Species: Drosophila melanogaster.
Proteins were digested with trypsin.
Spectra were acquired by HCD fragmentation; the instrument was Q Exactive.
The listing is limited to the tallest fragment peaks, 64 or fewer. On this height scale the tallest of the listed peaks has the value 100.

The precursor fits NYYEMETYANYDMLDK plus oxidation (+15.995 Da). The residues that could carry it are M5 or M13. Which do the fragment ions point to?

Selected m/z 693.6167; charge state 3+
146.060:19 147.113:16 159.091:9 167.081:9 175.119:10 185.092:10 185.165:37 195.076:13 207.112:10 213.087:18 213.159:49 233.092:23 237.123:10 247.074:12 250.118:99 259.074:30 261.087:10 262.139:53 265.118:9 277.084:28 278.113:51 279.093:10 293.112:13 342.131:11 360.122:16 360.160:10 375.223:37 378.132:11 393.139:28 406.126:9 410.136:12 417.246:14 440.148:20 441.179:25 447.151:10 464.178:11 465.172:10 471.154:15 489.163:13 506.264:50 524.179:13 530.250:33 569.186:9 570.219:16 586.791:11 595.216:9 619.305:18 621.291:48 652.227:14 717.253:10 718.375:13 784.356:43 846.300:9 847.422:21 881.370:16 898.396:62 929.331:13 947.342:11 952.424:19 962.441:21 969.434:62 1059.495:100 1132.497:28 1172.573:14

The modification is located at M5, i.e. NYYEM(ox)ETYANYDMLDK. Ion evidence (y4 at 506.264, y7 at 898.396 and y8 at 969.434) fits M5, not M13.

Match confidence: 0.99
Fragment ions: 147.113 -> y1; 237.123 -> internal TY-CO; 247.074 -> internal DM; 250.118 -> a2; 259.074 -> internal EM(ox)-H2O; 261.087 -> b2-NH3; 262.139 -> y2; 265.118 -> internal TY; 277.084 -> internal EM(ox); 278.113 -> b2; 293.112 -> internal YE; 360.122 -> internal M(ox)ET-H2O; 360.160 -> internal DML; 375.223 -> y3; 378.132 -> internal M(ox)ET; 393.139 -> internal NYD; 406.126 -> internal EM(ox)E; 410.136 -> internal YDM; 440.148 -> internal YEM(ox); 441.179 -> b3; 464.178 -> internal ANYD; 506.264 -> y4; 524.179 -> internal NYDM; 570.219 -> b4; 621.291 -> y5; 717.253 -> b5; 784.356 -> y6; 846.300 -> b6; 881.370 -> y7-NH3; 898.396 -> y7; 929.331 -> b7-H2O; 947.342 -> b7; 969.434 -> y8; 1132.497 -> y9